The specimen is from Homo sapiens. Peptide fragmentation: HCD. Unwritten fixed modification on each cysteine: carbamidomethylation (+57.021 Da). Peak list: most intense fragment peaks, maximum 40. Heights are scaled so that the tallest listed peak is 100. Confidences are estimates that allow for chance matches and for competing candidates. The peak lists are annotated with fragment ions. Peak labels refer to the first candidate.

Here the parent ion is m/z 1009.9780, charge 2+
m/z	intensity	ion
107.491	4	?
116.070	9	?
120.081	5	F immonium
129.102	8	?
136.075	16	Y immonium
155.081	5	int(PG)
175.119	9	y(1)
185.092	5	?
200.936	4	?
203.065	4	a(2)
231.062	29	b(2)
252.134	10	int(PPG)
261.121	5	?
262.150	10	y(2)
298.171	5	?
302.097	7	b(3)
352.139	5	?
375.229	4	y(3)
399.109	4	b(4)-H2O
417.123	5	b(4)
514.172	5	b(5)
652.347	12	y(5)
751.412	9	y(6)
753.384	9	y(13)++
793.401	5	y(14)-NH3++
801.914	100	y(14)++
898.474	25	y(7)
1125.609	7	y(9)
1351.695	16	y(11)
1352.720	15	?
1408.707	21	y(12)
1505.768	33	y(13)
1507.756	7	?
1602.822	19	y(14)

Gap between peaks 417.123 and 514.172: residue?
The gap comes to 97.049. The residue that fits is proline (P), residue mass 97.053.

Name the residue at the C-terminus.
Arginine [R].

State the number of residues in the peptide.
The peptide is 18 residues long.

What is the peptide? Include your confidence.
DDADPPGPENLFVNYLSR
Estimated probability: 99%